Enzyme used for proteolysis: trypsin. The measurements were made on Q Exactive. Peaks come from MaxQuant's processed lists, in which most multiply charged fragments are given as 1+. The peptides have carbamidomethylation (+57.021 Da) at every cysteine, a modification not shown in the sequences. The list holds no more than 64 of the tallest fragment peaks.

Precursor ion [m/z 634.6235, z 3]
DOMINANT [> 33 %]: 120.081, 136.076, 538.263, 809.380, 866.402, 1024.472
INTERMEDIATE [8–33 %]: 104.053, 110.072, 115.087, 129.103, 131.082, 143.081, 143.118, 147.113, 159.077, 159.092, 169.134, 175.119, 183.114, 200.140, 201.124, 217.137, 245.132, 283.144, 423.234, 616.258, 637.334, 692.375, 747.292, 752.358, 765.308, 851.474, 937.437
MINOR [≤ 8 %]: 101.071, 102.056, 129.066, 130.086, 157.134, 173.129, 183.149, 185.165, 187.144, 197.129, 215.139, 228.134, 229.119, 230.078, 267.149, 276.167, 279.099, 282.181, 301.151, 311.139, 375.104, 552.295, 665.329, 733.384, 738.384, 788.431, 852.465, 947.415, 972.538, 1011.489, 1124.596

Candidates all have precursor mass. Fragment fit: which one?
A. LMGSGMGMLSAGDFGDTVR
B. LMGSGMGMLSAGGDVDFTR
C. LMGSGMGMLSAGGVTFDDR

Choice B, LMGSGMGMLSAGGDVDFTR. Series b and y, matched ions: 7 for A, 12 for B and 8 for C.

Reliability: confident, 99%
Marked peaks:
ion	m/z
internal AG-CO	101.07
M immonium	104.05
F immonium	120.08
internal AG	129.07
internal SA-CO	131.08
internal SA	159.08
internal LS-CO	173.13
y1	175.12
internal LS-H2O	183.11
internal LS	201.12
a2	217.14
internal GGD	230.08
b2	245.13
y2	276.17
y3	423.23
y4	538.26
b7-H2O	616.26
y5	637.33
y6	752.36
b8	765.31
y7	809.38
y8	866.40
y9	937.44
b10-H2O	947.42
y10	1024.47